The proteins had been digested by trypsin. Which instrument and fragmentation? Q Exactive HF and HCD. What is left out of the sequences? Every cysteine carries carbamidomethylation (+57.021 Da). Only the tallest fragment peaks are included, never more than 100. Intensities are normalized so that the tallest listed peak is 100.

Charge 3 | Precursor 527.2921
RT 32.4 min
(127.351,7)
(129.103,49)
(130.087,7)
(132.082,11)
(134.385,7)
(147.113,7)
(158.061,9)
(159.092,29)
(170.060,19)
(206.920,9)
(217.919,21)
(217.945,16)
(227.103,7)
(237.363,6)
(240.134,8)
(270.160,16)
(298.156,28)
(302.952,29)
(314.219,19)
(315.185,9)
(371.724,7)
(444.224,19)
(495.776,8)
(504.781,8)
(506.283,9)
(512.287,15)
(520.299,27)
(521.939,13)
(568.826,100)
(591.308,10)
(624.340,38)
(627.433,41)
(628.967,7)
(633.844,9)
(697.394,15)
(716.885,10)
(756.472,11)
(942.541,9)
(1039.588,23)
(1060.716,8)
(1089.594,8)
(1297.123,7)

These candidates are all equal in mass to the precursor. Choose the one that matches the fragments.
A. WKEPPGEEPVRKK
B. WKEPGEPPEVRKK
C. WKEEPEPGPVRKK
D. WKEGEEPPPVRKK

A; WKEPPGEEPVRKK.

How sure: very strong, 99%
Ion assignments:
- 129.103: y1-H2O
- 130.087: y1-NH3
- 147.113: y1
- 159.092: immonium W
- 227.103: internal-EP
- 298.156: b2-NH3
- 314.219: y5^2
- 315.185: b2
- 444.224: b3
- 520.299: y9^2
- 568.826: y10^2
- 624.340: y11-H2O^2
- 627.433: y5
- 697.394: y12^2
- 756.472: y6
- 942.541: y8
- 1039.588: y9